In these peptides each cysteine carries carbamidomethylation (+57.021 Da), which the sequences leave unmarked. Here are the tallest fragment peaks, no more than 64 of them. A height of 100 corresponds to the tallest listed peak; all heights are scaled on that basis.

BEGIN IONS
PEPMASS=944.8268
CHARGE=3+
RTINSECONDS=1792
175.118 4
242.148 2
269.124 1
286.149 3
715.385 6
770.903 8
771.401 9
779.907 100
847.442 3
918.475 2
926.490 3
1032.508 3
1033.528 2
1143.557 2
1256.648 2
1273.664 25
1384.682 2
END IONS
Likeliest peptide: QDHKPSNPLEKERIQNAGGSVMIQR - fairly confident
Modified residues: none
Protein's organism: Homo sapiens
Annotated peaks: y_1+ (175.118); int(IQ) (242.148); y_2-NH3+ (286.149); y_13++ (715.385); y_14-H2O++ (770.903); y_14-H2O++ isotope (771.401); y_14++ (779.907); y_8+ (847.442); y_9+ (918.475); y_11-NH3+ (1143.557); y_12+ (1273.664)

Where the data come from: Origin (species): Homo sapiens. Fragmentation method: HCD.